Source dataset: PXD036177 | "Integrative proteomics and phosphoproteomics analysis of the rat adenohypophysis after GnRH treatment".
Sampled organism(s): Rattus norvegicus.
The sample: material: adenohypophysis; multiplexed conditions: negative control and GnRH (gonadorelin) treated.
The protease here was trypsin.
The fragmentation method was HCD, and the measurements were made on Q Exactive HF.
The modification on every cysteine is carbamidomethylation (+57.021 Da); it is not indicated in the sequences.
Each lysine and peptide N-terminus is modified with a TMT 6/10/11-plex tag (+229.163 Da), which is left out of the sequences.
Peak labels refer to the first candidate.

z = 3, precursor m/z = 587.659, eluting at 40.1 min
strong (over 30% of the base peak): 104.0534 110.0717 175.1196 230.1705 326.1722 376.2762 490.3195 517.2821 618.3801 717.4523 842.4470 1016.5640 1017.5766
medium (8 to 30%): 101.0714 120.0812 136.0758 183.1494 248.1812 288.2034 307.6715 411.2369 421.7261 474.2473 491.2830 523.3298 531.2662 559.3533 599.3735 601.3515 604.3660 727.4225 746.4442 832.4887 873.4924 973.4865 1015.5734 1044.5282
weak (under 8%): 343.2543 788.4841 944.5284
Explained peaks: 376.2762 y1, 490.3195 y2, 618.3801 y3, 717.4523 y4, 788.4841 y5, 517.2821 b3, 727.4225 b5, 842.4470 b6, 973.4865 b7, 1044.5282 b8, 601.3515 y3-NH3, 326.1722 int. PLD, 101.0714 immonium Q, 104.0534 immonium M, 230.1705 intact tag
Candidates, best first:
#1 GETPLDMAVQNK: almost certain, 99%
Formula: C70[13C]8H131N17[15N]2O24S
Theoretical neutral mass: 1759.9544 Da
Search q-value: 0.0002
From protein: Palmitoyltransferase (Zdhhc13, Q2TGJ6)
Location: 250-261
Measured neutral mass: 1759.955 Da
Residues whose order the peaks leave open: G1-T3, P4-L5